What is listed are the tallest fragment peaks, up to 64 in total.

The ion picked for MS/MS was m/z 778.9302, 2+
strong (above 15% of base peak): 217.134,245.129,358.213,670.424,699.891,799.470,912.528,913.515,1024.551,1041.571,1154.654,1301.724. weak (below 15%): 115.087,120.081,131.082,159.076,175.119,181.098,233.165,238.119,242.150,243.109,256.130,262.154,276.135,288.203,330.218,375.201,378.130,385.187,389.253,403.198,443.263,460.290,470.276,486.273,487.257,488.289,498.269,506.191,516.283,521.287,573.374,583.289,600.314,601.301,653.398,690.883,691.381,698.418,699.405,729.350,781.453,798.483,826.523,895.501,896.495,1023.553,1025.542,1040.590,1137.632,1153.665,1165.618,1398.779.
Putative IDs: {"GTPFIQNQ(+0.98)PIATLR": "low, 50%", "GTPFIQN(+0.98)QPIATLR": "low, 45%"}
Species: Mus musculus
Precursor neutral mass: 1555.846 Da
Labelled peaks for the first candidate: 175.119: y1, 288.203: y2, 389.253: y3, 460.290: y4, 573.374: y5, 670.424: y6, 799.470: y7, 913.515: y8, 1041.571: y9, 521.287: y9++, 1154.654: y10, 1301.724: y11, 1398.779: y12, 699.891: y12++, 159.076: b2, 256.130: b3, 403.198: b4, 516.283: b5, 443.263: y4-NH3, 653.398: y6-NH3, 781.453: y7-H2O, 895.501: y8-H2O, 1023.553: y9-H2O, 1024.551: y9-NH3, 1137.632: y10-NH3, 690.883: y12-H2O++, 691.381: y12-NH3++, 238.119: b3-H2O, 385.187: b4-H2O, 498.269: b5-H2O, 131.082: a2, 375.201: a4, 488.289: a5, 217.134: int. PF-CO, 242.150: int. IQ, 243.109: int. QN, 245.129: int. PF, 358.213: int. PFI, 486.273: int. PFIQ, 600.314: int. PFIQN, 120.081: imm. F

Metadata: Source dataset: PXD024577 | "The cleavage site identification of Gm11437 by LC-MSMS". The sample material stems from Mus musculus. The sample: strain: Sf9 cells; material: purified protein from culture medium (gel band); genotype: expression of mouse Gm11437-FLAG-His; extract: in-gel digestion. Proteolytic enzyme: trypsin. Acquisition instrument: Q Exactive.